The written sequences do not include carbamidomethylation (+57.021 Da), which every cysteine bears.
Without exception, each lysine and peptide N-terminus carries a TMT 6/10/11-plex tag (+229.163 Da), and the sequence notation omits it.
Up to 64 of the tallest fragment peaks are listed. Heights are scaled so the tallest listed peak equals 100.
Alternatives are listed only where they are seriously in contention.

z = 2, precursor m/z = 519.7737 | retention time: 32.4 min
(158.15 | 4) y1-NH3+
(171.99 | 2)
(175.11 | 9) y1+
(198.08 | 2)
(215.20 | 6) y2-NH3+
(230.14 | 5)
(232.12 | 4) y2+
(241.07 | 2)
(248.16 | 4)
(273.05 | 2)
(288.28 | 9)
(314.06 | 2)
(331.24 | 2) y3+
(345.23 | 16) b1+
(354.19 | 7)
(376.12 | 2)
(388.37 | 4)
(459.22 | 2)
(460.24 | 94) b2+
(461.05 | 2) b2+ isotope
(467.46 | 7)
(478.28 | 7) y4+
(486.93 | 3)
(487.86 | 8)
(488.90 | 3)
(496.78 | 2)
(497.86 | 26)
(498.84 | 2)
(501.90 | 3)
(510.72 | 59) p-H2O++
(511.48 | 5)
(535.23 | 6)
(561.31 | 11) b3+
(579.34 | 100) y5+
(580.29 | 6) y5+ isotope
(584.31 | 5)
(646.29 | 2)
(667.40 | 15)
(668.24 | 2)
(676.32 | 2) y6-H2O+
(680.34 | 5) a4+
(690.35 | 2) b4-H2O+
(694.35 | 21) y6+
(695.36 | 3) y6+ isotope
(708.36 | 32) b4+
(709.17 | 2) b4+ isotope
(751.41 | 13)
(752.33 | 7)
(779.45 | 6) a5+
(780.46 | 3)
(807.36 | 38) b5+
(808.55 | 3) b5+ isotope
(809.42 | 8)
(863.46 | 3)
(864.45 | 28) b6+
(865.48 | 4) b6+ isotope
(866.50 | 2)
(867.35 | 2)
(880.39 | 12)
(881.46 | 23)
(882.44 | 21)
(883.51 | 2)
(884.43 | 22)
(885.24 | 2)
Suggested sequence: DDTFVGR
Confidence: secure
Matched intensity: 65%
Backbone bonds with an ion: 6 of 6
Organism: Homo sapiens
Order not shown by the fragments: none

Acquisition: The sample was obtained from Homo sapiens. The sample was digested using trypsin. Peptides were fragmented with CID and the spectra were recorded on Orbitrap Fusion Lumos. MS2 resolution: low (0.5 m/z tolerance).